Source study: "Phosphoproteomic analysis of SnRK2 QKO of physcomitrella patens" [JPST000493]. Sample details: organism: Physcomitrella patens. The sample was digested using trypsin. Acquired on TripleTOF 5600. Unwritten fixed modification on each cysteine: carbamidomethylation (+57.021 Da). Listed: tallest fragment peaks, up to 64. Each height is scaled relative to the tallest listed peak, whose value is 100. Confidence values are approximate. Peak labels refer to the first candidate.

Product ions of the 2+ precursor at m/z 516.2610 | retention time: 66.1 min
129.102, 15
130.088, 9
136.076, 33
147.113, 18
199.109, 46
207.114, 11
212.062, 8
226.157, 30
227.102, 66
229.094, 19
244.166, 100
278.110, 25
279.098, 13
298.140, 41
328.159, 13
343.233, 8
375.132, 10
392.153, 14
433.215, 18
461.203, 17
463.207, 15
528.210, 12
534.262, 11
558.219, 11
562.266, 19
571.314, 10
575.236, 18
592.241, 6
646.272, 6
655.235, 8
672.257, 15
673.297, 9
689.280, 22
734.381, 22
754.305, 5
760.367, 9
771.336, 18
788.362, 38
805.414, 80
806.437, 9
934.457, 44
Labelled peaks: 147.11: y1 +K; 244.17: y2 +P; 571.31: y6; 805.41: y8 +FS; 227.10: b2 +EP; 461.20: b4 +FS; 788.36: b8; 129.10: y1-H2O; 130.09: y1-NH3; 226.16: y2-H2O; 771.34: b8-NH3; 199.11: a2; 760.37: a8; 229.09: internal GNG; 328.16: internal VGNG
Putative peptide: EPFSVGNGPK
Posterior probability: 0.50
Next best: PEFSVGNGPK (0.40)
These differ by one swap of neighbours.